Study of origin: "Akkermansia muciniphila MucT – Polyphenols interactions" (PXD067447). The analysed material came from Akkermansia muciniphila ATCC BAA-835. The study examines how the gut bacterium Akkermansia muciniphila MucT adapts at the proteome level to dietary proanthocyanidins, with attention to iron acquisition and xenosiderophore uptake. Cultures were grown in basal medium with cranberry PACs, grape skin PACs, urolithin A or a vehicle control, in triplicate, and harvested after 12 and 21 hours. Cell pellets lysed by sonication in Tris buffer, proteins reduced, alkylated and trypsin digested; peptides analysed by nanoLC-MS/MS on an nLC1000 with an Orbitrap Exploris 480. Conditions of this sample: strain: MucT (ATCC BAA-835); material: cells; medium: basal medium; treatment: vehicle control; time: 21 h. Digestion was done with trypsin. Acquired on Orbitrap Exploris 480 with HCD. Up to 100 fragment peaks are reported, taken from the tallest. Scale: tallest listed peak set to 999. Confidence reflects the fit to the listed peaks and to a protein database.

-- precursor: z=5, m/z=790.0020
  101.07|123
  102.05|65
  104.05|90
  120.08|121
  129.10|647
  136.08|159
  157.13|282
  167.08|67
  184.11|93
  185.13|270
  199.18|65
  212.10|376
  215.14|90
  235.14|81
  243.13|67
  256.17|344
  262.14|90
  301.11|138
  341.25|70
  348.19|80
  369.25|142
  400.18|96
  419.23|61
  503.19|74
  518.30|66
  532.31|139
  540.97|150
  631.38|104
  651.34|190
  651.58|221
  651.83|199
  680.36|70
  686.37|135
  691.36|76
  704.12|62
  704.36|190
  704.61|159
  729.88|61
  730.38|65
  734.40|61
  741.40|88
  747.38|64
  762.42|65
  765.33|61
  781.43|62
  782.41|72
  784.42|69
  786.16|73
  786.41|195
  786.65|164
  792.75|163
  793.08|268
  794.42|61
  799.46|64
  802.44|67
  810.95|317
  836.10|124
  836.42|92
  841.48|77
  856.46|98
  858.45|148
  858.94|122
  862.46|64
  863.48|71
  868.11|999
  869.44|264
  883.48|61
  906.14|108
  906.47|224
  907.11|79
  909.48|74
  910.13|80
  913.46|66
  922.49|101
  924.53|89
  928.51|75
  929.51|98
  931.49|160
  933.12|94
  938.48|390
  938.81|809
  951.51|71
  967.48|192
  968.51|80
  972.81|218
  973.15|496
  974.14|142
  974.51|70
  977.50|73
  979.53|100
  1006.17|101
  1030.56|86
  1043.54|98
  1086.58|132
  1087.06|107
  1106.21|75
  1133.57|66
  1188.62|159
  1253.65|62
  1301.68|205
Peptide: ALALYVGDQVCPNPEGFSQLKEEVSAFNRNFRLPH
Posterior probability: 90%
Modifications: none
Precursor error: +2.6 ppm
Explained intensity: 48%
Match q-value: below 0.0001
From protein: Serine hydroxymethyltransferase (glyA, B2UM06)
Position in protein: 532-566
Measured neutral mass: 3944.974 Da
Assigned peaks: imm(Q) = 101.07, imm(E) = 102.05, imm(F) = 120.08, imm(Y) = 136.08, a(2) = 157.13, b(2) = 185.13, b(3) = 256.17, int. GDQ = 301.11, a(4) = 341.25, int. ALY = 348.19, b(4) = 369.25, b(5) = 532.31, b(6) = 631.38, precursor-H2O^5 = 786.41, y(20)+++ = 792.75, y(20)+++ isotope = 793.08, y(14)++ = 858.45, y(22)+++ = 868.11, y(23)+++ = 906.14, y(23)+++ isotope = 906.47, y(15)++ = 922.49, b(9) = 931.49, y(24)+++ = 938.48, y(24)+++ isotope = 938.81, y(25)+++ = 972.81, y(25)+++ isotope = 973.15, b(10) = 1030.56, y(18)++ = 1086.58, b(11) = 1133.57, y(20)++ = 1188.62, y(22)++ = 1301.68